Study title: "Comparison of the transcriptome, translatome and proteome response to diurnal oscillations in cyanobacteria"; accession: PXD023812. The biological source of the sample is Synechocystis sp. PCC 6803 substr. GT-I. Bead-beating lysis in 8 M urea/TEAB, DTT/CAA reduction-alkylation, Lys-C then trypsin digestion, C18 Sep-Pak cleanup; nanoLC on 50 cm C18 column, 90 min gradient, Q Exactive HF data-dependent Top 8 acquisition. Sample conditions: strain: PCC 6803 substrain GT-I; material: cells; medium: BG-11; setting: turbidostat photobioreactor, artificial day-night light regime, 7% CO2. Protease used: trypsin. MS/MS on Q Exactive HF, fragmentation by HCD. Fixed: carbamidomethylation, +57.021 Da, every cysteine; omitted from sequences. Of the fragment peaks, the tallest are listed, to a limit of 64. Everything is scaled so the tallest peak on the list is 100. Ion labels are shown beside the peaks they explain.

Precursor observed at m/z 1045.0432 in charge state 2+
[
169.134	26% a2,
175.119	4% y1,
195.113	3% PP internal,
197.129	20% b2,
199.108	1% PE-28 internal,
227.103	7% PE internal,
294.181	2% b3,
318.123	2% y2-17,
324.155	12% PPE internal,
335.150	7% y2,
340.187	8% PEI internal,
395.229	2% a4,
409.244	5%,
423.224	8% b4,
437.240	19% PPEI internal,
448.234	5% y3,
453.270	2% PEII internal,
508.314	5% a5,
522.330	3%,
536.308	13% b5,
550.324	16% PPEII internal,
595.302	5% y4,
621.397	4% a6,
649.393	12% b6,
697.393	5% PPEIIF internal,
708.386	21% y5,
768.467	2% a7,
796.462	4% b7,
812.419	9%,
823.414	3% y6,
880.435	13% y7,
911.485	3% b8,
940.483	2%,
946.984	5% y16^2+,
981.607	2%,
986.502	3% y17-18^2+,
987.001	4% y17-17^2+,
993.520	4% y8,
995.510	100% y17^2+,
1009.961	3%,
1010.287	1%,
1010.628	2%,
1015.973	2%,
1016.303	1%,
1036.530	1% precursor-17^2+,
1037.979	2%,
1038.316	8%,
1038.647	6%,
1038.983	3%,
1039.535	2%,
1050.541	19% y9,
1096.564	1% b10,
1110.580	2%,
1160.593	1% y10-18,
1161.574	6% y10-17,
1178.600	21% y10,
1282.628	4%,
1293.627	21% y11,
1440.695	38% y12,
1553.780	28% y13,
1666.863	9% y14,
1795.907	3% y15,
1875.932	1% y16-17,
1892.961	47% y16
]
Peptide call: VPPEIIFDQGLGDLFICR
Est. probability: 0.99
Could also be: -
Theoretical neutral mass: 2088.0714 Da; Explained intensity: 91%; Bond coverage: 17 of 17; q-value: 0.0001; Species: Synechocystis sp.; Measured neutral mass: 2088.072 Da